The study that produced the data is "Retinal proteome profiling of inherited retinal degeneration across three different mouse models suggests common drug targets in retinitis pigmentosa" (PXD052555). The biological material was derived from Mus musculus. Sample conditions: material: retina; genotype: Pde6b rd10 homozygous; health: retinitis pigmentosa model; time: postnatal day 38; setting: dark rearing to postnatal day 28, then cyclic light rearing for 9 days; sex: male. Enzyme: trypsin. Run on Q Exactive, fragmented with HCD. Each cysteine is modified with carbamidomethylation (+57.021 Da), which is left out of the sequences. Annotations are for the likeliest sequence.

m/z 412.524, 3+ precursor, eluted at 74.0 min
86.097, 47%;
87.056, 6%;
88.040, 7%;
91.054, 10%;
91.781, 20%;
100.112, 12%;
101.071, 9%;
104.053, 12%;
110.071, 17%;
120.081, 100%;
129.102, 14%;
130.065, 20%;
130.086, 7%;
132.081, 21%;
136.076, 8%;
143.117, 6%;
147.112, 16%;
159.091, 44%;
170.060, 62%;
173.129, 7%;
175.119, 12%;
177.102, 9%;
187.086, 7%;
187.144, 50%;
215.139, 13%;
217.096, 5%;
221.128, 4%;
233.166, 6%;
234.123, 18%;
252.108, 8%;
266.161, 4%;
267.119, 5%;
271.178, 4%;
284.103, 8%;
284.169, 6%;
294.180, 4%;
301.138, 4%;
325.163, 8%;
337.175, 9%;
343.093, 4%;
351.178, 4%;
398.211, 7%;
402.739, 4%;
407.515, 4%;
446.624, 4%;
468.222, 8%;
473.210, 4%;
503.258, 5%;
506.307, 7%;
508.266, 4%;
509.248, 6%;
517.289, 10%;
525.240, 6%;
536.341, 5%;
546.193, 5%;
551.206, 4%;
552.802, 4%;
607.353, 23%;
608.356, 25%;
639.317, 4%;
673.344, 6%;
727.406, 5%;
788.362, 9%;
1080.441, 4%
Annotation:
y1: 147.112
y2: 284.169
y3: 398.211
y5: 673.344
y5(2+): 337.175
y6: 788.362
y7(2+): 468.222
y8(2+): 525.240
y1-18: 129.102
y1-17: 130.086
y2-18: 266.161
y4-17: 509.248
b2-17: 284.103
b4-17: 546.193
imm. N: 87.056
imm. D: 88.040
imm. Q: 101.071
imm. H: 110.071
imm. F: 120.081
imm. W: 159.091
Proposed peptide: WNFDFQNHK, probability 0.99
Mods: none
Elemental formula: C58H74N16O15
Monoisotopic mass: 1234.5520 Da
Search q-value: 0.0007
Protein match: Cyclin-dependent kinase inhibitor 1B (Cdkn1b, P46414)
Precursor neutral mass: 1234.550 Da
Order not fixed by the main ion series: F5-Q6